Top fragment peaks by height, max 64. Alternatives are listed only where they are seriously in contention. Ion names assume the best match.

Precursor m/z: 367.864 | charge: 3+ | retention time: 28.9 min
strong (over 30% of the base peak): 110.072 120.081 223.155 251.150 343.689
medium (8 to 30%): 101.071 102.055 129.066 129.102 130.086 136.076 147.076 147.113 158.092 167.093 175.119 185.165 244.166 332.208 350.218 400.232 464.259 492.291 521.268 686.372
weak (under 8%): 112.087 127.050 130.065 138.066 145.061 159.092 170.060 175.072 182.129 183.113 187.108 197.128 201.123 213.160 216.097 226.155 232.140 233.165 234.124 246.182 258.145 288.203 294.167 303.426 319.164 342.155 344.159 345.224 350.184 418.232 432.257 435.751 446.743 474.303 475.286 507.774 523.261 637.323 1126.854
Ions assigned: y1 +R = 175.119 | y2 +G = 232.140 | y3 +L = 345.224 | y4 +F = 492.291 | y5 +H(+57.02) = 686.372 | y5^2 = 343.689 | y6^2 +L = 400.232 | y7^2 +A = 435.751 | y8^2 +G = 464.259 | y9^2 +S = 507.774 | b2 +SS = 175.072 | y1-NH3 = 158.092 | a2 = 147.076 | int. SGA = 216.097 | imm. H = 110.072 | imm. R-NH3 = 112.087 | imm. F = 120.081
Assignment: SSGALH(+57.02)FLGR [very likely, 90%]
Mods: carbamidomethylation on H6
Elemental formula: C48H76N16O14
Monoisotopic mass: 1100.5727 Da
Bond coverage: 9 of 9
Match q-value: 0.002
Order not shown by the fragments: none

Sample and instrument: Protease: trypsin. Spectra were acquired on Q Exactive HF-X.